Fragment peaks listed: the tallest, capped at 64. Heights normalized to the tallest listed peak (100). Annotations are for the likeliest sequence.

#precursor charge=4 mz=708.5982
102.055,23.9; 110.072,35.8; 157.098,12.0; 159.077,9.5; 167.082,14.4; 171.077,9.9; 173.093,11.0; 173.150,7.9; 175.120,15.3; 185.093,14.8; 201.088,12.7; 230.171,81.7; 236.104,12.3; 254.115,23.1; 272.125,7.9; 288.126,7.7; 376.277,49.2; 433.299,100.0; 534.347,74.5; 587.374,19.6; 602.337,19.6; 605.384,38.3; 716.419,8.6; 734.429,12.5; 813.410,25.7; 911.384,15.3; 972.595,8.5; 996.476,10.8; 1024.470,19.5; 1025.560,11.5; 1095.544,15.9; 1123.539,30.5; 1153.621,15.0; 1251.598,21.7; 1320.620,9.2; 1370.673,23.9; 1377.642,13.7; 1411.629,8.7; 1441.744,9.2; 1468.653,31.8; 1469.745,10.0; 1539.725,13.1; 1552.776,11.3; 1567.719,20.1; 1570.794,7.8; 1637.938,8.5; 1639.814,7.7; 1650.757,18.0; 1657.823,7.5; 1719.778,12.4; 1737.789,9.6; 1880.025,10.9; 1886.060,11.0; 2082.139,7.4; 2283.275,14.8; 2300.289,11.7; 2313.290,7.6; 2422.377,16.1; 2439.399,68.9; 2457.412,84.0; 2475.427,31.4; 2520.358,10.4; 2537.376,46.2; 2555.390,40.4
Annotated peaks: 376.28 y1+ +K[TMT6plex], 433.30 y2+ +G, 534.35 y3+ +T, 605.38 y4+ +A, 734.43 y5+ +E, 911.38 b5+, 1024.47 b6+ +L, 1123.54 b7+ +V, 1251.60 b8+ +Q, 1411.63 b9+ +C[Carbamidomethyl], 1468.65 b10+ +G, 1567.72 b11+ +V, 587.37 y4-H2O+, 716.42 y5-H2O+, 813.41 b5-H3PO4+, 1025.56 b7-H3PO4+, 1153.62 b8-H3PO4+, 1370.67 b10-H3PO4+, 1469.75 b11-H3PO4+, 1570.79 b12-H3PO4+, 1650.76 b12-H2O+, 1657.82 b13-H3PO4+, 1737.79 b13-H2O+, 996.48 a6+, 1095.54 a7+, 1539.73 a11+, 157.10 int(GV), 159.08 int(SA), 167.08 int(SP-H2O), 173.09 int(AT), 185.09 int(SP), 201.09 int(AE), 254.12 int(SPS-H2O), 272.13 int(SPS), 102.06 Imm-E, 230.17 intact tag
Putative peptide: [TMT6plex]-RQDS[Phospho]DLVQC[Carbamidomethyl]GVTSPSSAEATGK[TMT6plex], probability 0.99
Modified residues: a TMT 6/10/11-plex tag on the N-terminus, phosphorylation on S4, carbamidomethylation on C9 and a TMT 6/10/11-plex tag on K22
Formula: C107[13C]8H194N31[15N]2O45PS
Error: +2.2 ppm
Share of listed intensity explained: 60%
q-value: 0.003
Organism: Homo sapiens
Observed mass: 2830.364 Da

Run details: Sample origin: Homo sapiens. Sample details: strain: iPSC line with NKX2-1 GFP and SFTPC tdTomato reporters; material: iPSC-derived alveolar epithelial type 2 cells; genotype: doxycycline-inducible KRAS G12D in AAVS1; extract: phosphopeptide enrichment; tmt mix: doxycycline vs vehicle. Cleaved with trypsin. Acquired on Q Exactive HF-X. Fragment m/z values are singly charged equivalents where a charge could be assigned, and as recorded otherwise.